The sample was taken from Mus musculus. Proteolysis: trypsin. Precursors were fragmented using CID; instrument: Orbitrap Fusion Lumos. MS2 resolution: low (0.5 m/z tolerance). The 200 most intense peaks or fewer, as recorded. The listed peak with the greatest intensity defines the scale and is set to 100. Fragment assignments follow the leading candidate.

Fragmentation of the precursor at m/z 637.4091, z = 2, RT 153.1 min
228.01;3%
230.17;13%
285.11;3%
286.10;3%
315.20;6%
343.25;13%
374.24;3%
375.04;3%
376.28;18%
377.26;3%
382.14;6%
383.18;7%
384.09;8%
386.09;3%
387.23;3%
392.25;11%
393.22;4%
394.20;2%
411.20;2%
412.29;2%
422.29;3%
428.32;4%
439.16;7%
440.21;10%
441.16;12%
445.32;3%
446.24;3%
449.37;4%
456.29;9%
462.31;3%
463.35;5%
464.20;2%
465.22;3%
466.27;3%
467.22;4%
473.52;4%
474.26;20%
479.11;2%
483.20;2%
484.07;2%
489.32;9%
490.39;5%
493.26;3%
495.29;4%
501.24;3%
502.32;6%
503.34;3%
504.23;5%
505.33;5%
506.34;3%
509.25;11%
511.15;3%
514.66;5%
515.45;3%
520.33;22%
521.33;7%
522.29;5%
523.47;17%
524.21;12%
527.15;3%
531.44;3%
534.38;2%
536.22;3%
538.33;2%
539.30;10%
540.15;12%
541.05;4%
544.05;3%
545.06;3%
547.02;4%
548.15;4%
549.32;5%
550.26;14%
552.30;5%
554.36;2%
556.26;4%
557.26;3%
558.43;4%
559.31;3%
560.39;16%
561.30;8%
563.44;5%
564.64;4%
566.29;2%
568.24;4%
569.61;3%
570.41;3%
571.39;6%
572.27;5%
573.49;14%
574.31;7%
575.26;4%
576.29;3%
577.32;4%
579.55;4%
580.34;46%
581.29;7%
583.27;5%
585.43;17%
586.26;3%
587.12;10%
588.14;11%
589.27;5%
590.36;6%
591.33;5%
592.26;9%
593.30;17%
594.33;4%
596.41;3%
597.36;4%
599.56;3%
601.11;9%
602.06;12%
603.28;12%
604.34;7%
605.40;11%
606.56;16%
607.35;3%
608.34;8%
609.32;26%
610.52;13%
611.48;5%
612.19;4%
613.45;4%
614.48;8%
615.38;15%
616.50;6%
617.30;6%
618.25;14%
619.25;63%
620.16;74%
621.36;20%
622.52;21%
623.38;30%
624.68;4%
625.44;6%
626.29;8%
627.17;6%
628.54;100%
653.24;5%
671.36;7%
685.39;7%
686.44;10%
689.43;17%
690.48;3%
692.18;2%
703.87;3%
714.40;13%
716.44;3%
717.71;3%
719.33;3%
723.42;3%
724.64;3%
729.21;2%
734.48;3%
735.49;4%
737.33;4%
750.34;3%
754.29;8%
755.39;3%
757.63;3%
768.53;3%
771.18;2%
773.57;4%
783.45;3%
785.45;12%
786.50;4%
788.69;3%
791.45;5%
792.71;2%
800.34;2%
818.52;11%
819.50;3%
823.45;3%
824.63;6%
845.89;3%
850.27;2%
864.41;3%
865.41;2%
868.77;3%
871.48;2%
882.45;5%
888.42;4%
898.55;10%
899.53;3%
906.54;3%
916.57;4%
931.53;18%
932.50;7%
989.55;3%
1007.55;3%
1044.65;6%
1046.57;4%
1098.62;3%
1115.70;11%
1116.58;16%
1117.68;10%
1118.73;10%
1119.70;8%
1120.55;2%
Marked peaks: y1 at 376.28, y2 at 489.32, y3 at 560.39, y4 at 689.43, y5 at 818.52, y6 at 931.53, b1 at 343.25, b2 at 456.29, b3 at 585.43, b4 at 714.40, b5 at 785.45, b6 at 898.55, a2 at 428.32, a4 at 686.44, prec-H2O++ at 628.54, y1 iso1 at 377.26, y3 iso1 at 561.30, b3 iso1 at 586.26, y4 iso1 at 690.48, b5 iso1 at 786.50, y5 iso1 at 819.50, b6 iso1 at 899.53, y6 iso1 at 932.50
Top candidate: (tmt)-LLEEALK(tmt)
How sure: 0.98
Chemical formula: C53[13C]8H106N10[15N]2O16; Precursor mass error: -1.8 ppm; Bond coverage: 6 of 6; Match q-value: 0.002; Species: Mus musculus; Observed mass: 1272.804 Da; Residues the ladder does not order: none